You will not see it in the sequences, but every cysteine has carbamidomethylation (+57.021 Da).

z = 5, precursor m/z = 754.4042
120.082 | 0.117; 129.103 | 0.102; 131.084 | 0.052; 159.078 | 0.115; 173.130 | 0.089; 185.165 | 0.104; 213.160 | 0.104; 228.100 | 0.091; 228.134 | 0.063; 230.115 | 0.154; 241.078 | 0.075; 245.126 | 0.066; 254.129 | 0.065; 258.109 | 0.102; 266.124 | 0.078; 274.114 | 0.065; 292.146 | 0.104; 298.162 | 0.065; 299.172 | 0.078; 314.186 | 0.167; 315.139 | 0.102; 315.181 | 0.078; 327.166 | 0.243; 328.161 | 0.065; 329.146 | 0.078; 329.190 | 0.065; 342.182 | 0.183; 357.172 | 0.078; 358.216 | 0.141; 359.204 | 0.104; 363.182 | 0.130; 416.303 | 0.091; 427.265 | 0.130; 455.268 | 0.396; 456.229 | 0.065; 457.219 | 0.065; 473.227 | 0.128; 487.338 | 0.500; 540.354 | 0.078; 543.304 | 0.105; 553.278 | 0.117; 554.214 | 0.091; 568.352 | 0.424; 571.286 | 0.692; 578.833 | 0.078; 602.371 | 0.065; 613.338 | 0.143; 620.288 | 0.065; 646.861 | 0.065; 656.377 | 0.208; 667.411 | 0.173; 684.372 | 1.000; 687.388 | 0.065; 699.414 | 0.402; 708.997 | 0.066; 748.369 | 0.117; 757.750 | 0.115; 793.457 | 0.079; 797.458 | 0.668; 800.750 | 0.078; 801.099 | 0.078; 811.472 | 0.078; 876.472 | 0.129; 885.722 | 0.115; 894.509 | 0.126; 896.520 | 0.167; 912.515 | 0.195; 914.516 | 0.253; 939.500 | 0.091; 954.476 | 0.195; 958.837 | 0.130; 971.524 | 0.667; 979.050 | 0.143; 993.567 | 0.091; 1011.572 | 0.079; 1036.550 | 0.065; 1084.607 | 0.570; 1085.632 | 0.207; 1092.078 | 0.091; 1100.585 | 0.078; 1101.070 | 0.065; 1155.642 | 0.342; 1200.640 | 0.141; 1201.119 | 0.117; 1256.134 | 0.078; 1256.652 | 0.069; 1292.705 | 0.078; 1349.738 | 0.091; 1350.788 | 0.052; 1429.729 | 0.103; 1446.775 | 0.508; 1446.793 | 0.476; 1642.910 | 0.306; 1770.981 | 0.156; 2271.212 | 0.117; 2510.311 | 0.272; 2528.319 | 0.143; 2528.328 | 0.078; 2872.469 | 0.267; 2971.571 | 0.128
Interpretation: TGAPPFILVGSTVQEAQDWKPVPGHAIGSQPDALKR
ID confidence: almost certain
Elemental formula: C170H267N47O50; Error: +1.4 ppm; Cleavages seen: 27 of 35; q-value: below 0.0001; Source protein: Calcium-binding tyrosine phosphorylation-regulated protein (CABYR, A0A8D1GE00); Position in protein: 259-294; Measured neutral mass: 3766.985 Da; Residues the ladder does not order: T1-G2, P5-F6, G10-T12, P21-V22, S29-Q30, L34-R36
Peak assignments:
m/z 120.082: immonium F
m/z 131.084: a2
m/z 159.078: b2
m/z 185.165: int LV-CO
m/z 213.160: int LV
m/z 228.134: int VQ
m/z 230.115: b3
m/z 258.109: int QE
m/z 266.124: int GHA
m/z 299.172: a4
m/z 315.181: int WK
m/z 327.166: b4
m/z 329.146: int QEA
m/z 342.182: int PPF
m/z 358.216: int PFI
m/z 416.303: y3
m/z 455.268: int PPFI
m/z 487.338: y4
m/z 553.278: b6-H2O
m/z 568.352: int PPFIL
m/z 571.286: b6
m/z 602.371: y5
m/z 646.861: y12++
m/z 656.377: a7
m/z 684.372: b7
m/z 699.414: y6
m/z 757.750: y21+++
m/z 797.458: b8
m/z 800.750: y22+++
m/z 876.472: y24+++
m/z 896.520: b9
m/z 914.516: y8
m/z 971.524: y9
m/z 979.050: y18++
m/z 1036.550: y19++
m/z 1084.607: y10
m/z 1092.078: y20-NH3++
m/z 1100.585: y20++
m/z 1155.642: y11
m/z 1200.640: y22++
m/z 1201.119: b23-H2O++
m/z 1256.134: y23-NH3++
m/z 1292.705: y12
m/z 1349.738: y13
m/z 1429.729: y14-NH3
m/z 1446.775: y14
m/z 1642.910: y16
m/z 1770.981: y17
m/z 2271.212: y21
m/z 2510.311: y23-H2O
m/z 2528.319: y23
m/z 2872.469: y27
m/z 2971.571: y28

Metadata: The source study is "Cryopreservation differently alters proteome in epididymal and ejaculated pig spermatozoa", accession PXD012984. The sample comes from Sus scrofa domesticus. Experimental condition: material: spermatozoa. Digestion was done with trypsin. The mass spectrometer used for acquisition was TripleTOF 5600.